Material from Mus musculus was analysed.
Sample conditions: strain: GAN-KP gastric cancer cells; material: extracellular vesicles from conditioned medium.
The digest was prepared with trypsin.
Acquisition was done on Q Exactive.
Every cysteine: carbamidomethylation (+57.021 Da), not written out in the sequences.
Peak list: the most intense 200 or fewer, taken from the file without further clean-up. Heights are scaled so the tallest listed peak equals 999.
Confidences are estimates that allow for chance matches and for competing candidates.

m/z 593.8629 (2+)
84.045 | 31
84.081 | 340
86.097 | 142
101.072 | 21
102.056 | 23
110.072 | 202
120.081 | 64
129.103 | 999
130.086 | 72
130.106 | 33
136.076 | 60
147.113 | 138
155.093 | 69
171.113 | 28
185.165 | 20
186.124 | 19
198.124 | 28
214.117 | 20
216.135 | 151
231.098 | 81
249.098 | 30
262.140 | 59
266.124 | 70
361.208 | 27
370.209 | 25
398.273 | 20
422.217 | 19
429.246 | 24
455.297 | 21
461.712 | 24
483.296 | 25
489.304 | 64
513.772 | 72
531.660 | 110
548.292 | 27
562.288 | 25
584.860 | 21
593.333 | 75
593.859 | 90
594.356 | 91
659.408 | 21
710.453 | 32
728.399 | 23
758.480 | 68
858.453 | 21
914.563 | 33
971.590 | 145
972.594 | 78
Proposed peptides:
1. SKGGVVGIKVDK, probability 99%
Mods: none; Formula: C52H95N15O16; Theoretical neutral mass: 1185.7081 Da; Explained intensity: 69%; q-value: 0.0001; Observed mass: 1185.711 Da; Stretches of unproven order: S1-K2, G4-V5, G7-I8
Assigned peaks:
m/z 147.113: y1
m/z 262.140: y2
m/z 361.208: y3
m/z 489.304: y4
m/z 659.408: y6
m/z 758.480: y7
m/z 914.563: y9
m/z 971.590: y10
m/z 216.135: b2
m/z 429.246: b5
m/z 129.103: y1-H2O
m/z 130.086: y1-NH3
m/z 198.124: b2-H2O
m/z 584.860: p-H2O²⁺
m/z 593.859: p²⁺
m/z 214.117: int(GGV)
m/z 398.273: int(VGIK)
m/z 84.081: immonium K-NH3
m/z 86.097: immonium L/I
m/z 130.106: y1-H2O M+1
m/z 594.356: p²⁺ M+1
m/z 972.594: y10 M+1